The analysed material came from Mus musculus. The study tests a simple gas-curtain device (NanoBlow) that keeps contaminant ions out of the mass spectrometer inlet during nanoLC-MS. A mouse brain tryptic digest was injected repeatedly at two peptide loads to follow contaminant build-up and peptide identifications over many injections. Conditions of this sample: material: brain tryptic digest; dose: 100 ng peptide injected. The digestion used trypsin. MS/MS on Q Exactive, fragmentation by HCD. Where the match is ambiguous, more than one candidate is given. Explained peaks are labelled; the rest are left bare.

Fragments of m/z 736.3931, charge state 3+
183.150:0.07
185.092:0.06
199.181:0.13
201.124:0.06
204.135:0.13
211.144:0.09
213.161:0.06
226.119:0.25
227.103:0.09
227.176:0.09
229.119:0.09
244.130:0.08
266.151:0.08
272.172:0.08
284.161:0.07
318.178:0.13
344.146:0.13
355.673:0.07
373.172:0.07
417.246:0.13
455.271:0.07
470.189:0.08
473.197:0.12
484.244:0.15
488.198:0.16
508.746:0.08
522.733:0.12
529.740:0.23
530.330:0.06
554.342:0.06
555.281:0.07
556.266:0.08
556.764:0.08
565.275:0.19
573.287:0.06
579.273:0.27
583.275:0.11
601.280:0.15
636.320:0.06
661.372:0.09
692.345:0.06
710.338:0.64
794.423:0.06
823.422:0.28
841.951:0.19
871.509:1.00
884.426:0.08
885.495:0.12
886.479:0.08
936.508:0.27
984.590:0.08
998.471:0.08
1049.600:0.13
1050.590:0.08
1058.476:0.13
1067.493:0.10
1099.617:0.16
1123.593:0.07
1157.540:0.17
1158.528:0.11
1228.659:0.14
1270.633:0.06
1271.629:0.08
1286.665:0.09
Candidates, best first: unidentified